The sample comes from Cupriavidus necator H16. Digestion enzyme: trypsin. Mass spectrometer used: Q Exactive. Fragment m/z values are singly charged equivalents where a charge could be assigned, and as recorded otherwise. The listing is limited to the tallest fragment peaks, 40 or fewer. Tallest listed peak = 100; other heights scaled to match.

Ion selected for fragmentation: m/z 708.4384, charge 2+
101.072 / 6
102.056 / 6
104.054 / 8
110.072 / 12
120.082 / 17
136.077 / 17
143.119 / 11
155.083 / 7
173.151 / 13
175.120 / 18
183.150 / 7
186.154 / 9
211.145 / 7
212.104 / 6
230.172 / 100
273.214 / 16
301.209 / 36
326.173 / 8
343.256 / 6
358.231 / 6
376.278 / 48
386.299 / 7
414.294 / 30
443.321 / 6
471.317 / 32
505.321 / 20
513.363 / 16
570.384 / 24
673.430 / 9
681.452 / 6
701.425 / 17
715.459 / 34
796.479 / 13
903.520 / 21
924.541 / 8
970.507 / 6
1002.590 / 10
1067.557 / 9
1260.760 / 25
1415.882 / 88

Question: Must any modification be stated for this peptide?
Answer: Yes, modified as follows: a TMT 6/10/11-plex tag on the N-terminus and a TMT 6/10/11-plex tag on K9.

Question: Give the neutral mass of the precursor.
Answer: That works out to 1414.862 Da: (m/z − 1.00728) × 2.

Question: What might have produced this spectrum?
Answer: (+229.16)-ALVGMPIEK(+229.16)
Certainty: confident, 99%

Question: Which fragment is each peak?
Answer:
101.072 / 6 ?
102.056 / 6 E immonium
104.054 / 8 M immonium
110.072 / 12 ?
120.082 / 17 ?
136.077 / 17 ?
143.119 / 11 ?
155.083 / 7 ?
173.151 / 13 ?
175.120 / 18 ?
183.150 / 7 ?
186.154 / 9 ?
211.145 / 7 ?
212.104 / 6 ?
230.172 / 100 cleaved tag
273.214 / 16 a1
301.209 / 36 b1
326.173 / 8 ?
343.256 / 6 ?
358.231 / 6 y4^2+
376.278 / 48 y1
386.299 / 7 a2
414.294 / 30 b2
443.321 / 6 ?
471.317 / 32 ?
505.321 / 20 y2
513.363 / 16 b3
570.384 / 24 b4
673.430 / 9 a5
681.452 / 6 ?
701.425 / 17 b5
715.459 / 34 y4
796.479 / 13 ?
903.520 / 21 y6
924.541 / 8 ?
970.507 / 6 ?
1002.590 / 10 y7
1067.557 / 9 ?
1260.760 / 25 ?
1415.882 / 88 precursor

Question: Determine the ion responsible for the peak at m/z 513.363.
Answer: The peak at m/z 513.363 is the ion b3, which here means the first 3 residues (ALV), charge 1+.

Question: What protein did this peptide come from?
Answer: Selenide, water dikinase (selD, Q0K4H9), residues 107 to 115.

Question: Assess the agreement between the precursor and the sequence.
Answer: theoretical_mz=708.4385; error=-0.1 ppm.

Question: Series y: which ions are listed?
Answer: y1, y2, y4, y6 and y7.